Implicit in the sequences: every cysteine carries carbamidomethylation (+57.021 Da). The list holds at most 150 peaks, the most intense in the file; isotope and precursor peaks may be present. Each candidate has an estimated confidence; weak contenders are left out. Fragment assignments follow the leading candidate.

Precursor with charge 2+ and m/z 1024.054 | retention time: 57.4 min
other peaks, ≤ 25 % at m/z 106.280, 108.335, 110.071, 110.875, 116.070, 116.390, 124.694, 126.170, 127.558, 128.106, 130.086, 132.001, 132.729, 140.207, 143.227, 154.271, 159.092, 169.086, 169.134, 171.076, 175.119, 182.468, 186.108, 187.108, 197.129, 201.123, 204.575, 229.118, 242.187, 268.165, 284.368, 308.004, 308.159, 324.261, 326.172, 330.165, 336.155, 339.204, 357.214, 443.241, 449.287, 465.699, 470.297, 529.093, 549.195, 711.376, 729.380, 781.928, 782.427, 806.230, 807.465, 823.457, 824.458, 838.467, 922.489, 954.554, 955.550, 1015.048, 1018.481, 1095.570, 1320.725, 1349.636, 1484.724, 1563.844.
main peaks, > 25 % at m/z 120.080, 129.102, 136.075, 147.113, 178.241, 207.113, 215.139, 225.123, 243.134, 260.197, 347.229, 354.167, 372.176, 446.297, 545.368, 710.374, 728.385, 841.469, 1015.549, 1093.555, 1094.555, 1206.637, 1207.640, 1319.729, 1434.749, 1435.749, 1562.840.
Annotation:
ion	m/z
y10	1093.56
b3-H2O	354.17
y3	347.23
y13	1434.75
b3	372.18
y11	1206.64
b2-H2O	225.12
b6-H2O	710.37
y10 M+1	1094.56
y1-H2O	129.10
y11 M+1	1207.64
y13 M+1	1435.75
b6	728.39
prec-NH3^2	1015.55
y1	147.11
y4	446.30
y5	545.37
a2	215.14
b7	841.47
y2	260.20
b2	243.13
immonium F	120.08
y12	1319.73
y14	1562.84
prec-H2O^2	1015.05
b8	954.55
internal IKD	357.21
b7-H2O	823.46
b6-H2O M+1	711.38
y12 M+1	1320.73
y7	807.47
y1-NH3	130.09
internal IKDI	470.30
y2-H2O	242.19
y14 M+1	1563.84
y15^2	838.47
internal VS	187.11
b7-H2O M+1	824.46
b13-H2O	1484.72
y14^2 M+1	782.43
a1	128.11
y8	922.49
internal SL	201.12
b8 M+1	955.55
internal DI	229.12
y14^2	781.93
internal SEI	330.17
Peptide call: (ac)-LSEIKDILGNDFDVVSLK
Confidence: strong
Modifications: acetylation on the N-terminus
Calculated monoisotopic mass: 2046.0885 Da
Share of listed intensity explained: 74%
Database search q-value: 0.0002
Measured neutral mass: 2046.093 Da

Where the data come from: The sample material stems from Prevotella intermedia ATCC 25611 = DSM 20706. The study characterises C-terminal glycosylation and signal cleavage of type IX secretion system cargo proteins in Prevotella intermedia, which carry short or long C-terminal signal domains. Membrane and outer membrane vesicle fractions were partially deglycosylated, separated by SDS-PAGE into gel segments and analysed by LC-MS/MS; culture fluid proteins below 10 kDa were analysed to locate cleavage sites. Conditions of this sample: strain: ATCC 25611; medium: brain-heart infusion and tryptic soy broth with hemin, vitamin K and cysteine; time: 24 h growth. Peptides were produced with trypsin as the protease. The data come from Orbitrap Fusion Lumos.